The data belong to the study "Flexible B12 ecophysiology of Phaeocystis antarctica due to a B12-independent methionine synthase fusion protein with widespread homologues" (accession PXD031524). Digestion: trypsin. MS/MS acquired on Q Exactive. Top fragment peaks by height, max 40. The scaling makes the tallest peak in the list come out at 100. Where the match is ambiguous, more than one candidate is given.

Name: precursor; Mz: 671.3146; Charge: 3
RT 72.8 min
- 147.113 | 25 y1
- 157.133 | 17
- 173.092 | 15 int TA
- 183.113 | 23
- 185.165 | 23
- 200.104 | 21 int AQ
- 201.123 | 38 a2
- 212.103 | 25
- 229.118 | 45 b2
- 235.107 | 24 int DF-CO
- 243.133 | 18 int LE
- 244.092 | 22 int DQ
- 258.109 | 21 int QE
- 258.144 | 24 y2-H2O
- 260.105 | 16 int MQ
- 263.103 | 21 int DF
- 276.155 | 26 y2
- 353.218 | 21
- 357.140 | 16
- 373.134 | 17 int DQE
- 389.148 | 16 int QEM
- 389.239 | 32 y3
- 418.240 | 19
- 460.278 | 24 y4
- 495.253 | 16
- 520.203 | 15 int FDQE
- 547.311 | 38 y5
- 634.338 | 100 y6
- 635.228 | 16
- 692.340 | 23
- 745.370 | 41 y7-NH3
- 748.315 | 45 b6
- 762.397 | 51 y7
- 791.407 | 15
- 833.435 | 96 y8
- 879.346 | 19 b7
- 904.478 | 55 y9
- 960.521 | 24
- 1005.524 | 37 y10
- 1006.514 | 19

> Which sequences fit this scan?
LDFDQEMQTAAQSSALEK (confidence 99%)

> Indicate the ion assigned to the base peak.
m/z 634.338 = y6; the last 6 residues (SSALEK), charge 1+.

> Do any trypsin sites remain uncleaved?
No, none.

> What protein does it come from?
Actin (PANT1444_LOCUS18605, A0A6T7U5C1), residues 222 to 239.

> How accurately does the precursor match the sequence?
Expected m/z 671.3141; deviation +0.8 ppm.